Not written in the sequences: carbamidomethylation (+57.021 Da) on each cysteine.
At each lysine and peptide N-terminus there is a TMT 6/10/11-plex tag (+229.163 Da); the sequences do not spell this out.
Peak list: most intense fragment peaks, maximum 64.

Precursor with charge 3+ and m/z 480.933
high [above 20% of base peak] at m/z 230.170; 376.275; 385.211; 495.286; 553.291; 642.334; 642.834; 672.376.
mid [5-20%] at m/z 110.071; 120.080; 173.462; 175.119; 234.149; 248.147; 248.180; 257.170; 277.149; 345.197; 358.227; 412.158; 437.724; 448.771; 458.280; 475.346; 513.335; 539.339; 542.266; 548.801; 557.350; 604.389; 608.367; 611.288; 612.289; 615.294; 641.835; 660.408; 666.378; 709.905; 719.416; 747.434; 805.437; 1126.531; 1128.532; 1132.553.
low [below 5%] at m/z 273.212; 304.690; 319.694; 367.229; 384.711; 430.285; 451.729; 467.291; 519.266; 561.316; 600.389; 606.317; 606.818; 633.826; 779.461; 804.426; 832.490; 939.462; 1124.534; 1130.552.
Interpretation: DIVDAHYK and a sodium ion in place of a proton (+21.982 Da), position not fixed by the fragments (probable, 90%)
Observed mass: 1439.777 Da
Peak labels:
110.071,immonium H
230.170,whole tag
345.197,b(1)
376.275,y(1)
430.285,a(2)
451.729,b(6)^2
458.280,b(2)
539.339,y(2)
548.801,y(7)^2
557.350,b(3)
747.434,y(4)

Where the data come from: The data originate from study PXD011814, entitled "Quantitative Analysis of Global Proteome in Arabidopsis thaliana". Sample source (organism): Arabidopsis thaliana. Peptides were generated by digestion with trypsin. Instrument: Q Exactive (fragmentation by HCD).